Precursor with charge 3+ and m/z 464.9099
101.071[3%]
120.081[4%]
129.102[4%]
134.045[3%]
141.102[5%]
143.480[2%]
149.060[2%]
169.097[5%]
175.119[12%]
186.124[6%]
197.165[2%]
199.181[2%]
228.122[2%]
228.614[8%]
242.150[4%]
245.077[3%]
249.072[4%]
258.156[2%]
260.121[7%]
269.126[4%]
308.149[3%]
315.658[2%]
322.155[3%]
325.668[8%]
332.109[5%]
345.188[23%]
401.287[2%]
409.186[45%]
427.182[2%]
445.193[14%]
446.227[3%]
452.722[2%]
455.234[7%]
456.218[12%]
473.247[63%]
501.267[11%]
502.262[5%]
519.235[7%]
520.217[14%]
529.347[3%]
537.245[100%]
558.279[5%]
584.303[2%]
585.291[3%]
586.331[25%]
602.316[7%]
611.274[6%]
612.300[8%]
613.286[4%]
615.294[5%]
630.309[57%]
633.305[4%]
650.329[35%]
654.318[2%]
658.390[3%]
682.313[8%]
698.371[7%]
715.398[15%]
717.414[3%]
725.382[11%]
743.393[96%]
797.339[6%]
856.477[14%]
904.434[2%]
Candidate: K[+57.0215]LSDELLQSM[+15.9949]R, probability 50% or [+57.0215]-KLSDELLQSM[+15.9949]R, probability 40%
The fragments leave the site open.
Protein: Chromosome condensation protein dpy-27 (dpy-27, P48996)
Position in protein: 493-503
Taxon: Caenorhabditis elegans
Neutral mass: 1391.708 Da
Peak assignments (best match): 101.07: immonium Q | 141.10: b2-H2O++ | 175.12: y1 | 242.15: int LQ | 245.08: int DE | 258.16: y2-CH4SO | 260.12: y4-H2O++ | 269.13: y4++ | 315.66: b5++ | 322.16: y2 | 325.67: y5++ | 332.11: int SDE | 345.19: y3-CH4SO | 409.19: y3 | 445.19: int LSDE | 473.25: y4-CH4SO | 501.27: b4 | 519.24: y4-H2O | 520.22: y4-NH3 | 537.25: y4 | 586.33: y5-CH4SO | 602.32: a5 | 612.30: b5-H2O | 613.29: b5-NH3 | 630.31: b5 | 633.31: y5-NH3 | 650.33: y5 | 715.40: a6 | 725.38: b6-H2O | 743.39: b6 | 856.48: b7

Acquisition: Derived from Caenorhabditis elegans. Conditions of this sample: treatment: BS3 cross-linking; dose: 0.5 mM BS3; extract: in-gel trypsin digest of cross-linked bands. Cleavage enzyme: trypsin. Instrument of acquisition: Orbitrap Ascend.